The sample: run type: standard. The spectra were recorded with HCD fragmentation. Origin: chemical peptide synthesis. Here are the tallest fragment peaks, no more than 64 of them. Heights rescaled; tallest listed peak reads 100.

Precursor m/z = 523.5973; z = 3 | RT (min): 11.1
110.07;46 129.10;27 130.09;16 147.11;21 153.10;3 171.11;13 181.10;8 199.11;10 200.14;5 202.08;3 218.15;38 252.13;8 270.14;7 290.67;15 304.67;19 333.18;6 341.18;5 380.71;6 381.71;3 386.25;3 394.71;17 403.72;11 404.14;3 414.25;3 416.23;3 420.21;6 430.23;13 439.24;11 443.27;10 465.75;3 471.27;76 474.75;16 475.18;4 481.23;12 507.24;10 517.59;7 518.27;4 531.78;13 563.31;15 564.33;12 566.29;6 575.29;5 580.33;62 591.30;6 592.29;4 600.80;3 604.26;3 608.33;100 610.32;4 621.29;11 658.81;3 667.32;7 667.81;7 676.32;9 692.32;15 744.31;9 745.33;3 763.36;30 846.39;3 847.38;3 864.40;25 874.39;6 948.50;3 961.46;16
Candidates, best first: {"RGSLGHPTAANSSDAK": "99%"}
Elemental formula: C63H105N23O24 | Calculated monoisotopic mass: 1567.7703 Da | Precursor mass error: -0.1 ppm | Share of listed intensity explained: 88% | Bond coverage: 12 of 15 | Order taken from the database: R1-L4
Peak annotations:
m/z 147.11: y1
m/z 218.15: y2
m/z 333.18: y3
m/z 420.21: y4
m/z 507.24: y5
m/z 621.29: y6
m/z 692.32: y7
m/z 763.36: y8
m/z 864.40: y9
m/z 961.46: y10
m/z 481.23: y10(2+)
m/z 414.25: b4
m/z 471.27: b5
m/z 608.33: b6
m/z 304.67: b6(2+)
m/z 403.72: b8(2+)
m/z 439.24: b9(2+)
m/z 948.50: b10
m/z 474.75: b10(2+)
m/z 531.78: b11(2+)
m/z 575.29: b12(2+)
m/z 676.32: b14(2+)
m/z 129.10: y1-H2O
m/z 130.09: y1-NH3
m/z 200.14: y2-H2O
m/z 846.39: y9-H2O
m/z 847.38: y9-NH3
m/z 591.30: b6-NH3
m/z 394.71: b8-H2O(2+)
m/z 430.23: b9-H2O(2+)
m/z 465.75: b10-H2O(2+)
m/z 566.29: b12-H2O(2+)
m/z 667.32: b14-H2O(2+)
m/z 667.81: b14-NH3(2+)
m/z 386.25: a4
m/z 443.27: a5
m/z 580.33: a6
m/z 517.59: prec-H2O(3+)
m/z 171.11: int. LG
m/z 181.10: int. PT-H2O
m/z 199.11: int. PT
m/z 202.08: int. NS
m/z 252.13: int. PTA-H2O
m/z 270.14: int. PTA
m/z 341.18: int. PTAA
m/z 404.14: int. NSSD
m/z 110.07: imm. H